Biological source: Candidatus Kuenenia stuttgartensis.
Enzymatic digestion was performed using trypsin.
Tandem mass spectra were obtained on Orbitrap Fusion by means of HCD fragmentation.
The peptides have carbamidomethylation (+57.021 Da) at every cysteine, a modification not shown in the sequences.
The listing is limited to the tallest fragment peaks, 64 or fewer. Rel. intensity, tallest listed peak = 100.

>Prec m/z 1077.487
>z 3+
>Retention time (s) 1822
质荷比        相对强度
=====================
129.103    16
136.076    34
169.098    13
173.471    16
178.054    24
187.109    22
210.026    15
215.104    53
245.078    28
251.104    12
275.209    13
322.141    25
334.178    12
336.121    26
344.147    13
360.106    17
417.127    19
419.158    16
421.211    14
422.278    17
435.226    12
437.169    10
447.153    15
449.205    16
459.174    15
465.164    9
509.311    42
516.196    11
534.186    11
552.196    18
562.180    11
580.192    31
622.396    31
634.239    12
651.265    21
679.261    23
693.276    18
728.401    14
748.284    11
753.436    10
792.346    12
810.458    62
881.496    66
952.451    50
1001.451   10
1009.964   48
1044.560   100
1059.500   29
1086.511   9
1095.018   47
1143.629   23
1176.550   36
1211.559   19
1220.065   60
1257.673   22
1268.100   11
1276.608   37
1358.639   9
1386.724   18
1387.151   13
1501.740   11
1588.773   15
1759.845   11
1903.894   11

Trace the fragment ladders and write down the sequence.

With m/z 1077.487 and charge 3+, the precursor has a neutral mass of 3229.439 Da.

Beginning at water plus a proton (19.018), read the y ions from the C-terminus:
y2 275.209: +256.191 = maybe K + K
y3 422.278: +147.069 = F
y4 509.311: +87.033 = S
y5 622.396: +113.085 = L/I
y6 753.436: +131.040 = M
y7 810.458: +57.022 = G
y8 881.496: +71.038 = A
y9 1044.560: +163.064 = Y
y10 1143.629: +99.069 = V
y11 1257.673: +114.044 = N
y12 1386.724: +129.051 = E
y13 1501.740: +115.016 = D
y14 1588.773: +87.033 = S
y16 1759.845: +171.072 = a gap that may be G + N (this step gives no order)
y18 1903.894: +144.049 = a gap that may be G + S (this step gives no order)
Going from the last y ion to the whole peptide (MH+): 1326.55 = unidentified residues

b ladder, starting at 1.007 for a proton, read from the N-terminus:
b2 215.104: +214.097 = a gap that may be D + V (this step gives no order)
b3 344.147: +129.043 = E
b4 459.174: +115.027 = D
b5 516.196: +57.022 = G
b6 679.261: +163.065 = Y
b7 792.346: +113.085 = L/I

The complement of y 1903.894 lies 535.21 from b 792.346: unidentified residues

Partial sequence: {214.097}EDGYL{535.21}{144.049}{171.072}SDENVYAGMLSF{256.191}. I and L are not distinguished.

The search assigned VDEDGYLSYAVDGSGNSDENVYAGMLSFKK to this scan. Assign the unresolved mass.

214.097 Da is VD, whose residues add up to 214.095.
535.21 Da is SYAVD, whose residues add up to 535.228.
144.049 Da is GS, whose residues add up to 144.053.
171.072 Da is GN, whose residues add up to 171.064.
256.191 Da is KK, whose residues add up to 256.190.
Its calculated mass is 3229.440 Da, and the precursor gives 3229.439.

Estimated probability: 0.99
Fragment matches:
* 129.103 = y1-H2O
* 136.076 = imm Y
* 187.109 = a2
* 215.104 = b2
* 245.078 = int DE
* 251.104 = int SY
* 275.209 = y2
* 322.141 = int SYA
* 334.178 = int GYL
* 336.121 = int DGY
* 344.147 = b3
* 360.106 = int DED
* 417.127 = int DEDG
* 421.211 = int GYLS
* 422.278 = y3
* 435.226 = int LSYA
* 449.205 = int DGYL
* 459.174 = b4
* 465.164 = int EDGY
* 509.311 = y4
* 516.196 = b5
* 622.396 = y5
* 651.265 = a6
* 679.261 = b6
* 753.436 = y6
* 792.346 = b7
* 810.458 = y7
* 881.496 = y8
* 952.451 = y18^2
* 1001.451 = y19-NH3^2
* 1009.964 = y19^2
* 1044.560 = y9
* 1059.500 = y20^2
* 1086.511 = y21-NH3^2
* 1095.018 = y21^2
* 1143.629 = y10
* 1176.550 = y22^2
* 1211.559 = y23-NH3^2
* 1220.065 = y23^2
* 1257.673 = y11
* 1268.100 = y24-NH3^2
* 1276.608 = y24^2
* 1386.724 = y12
* 1501.740 = y13
* 1588.773 = y14
* 1759.845 = y16
* 1903.894 = y18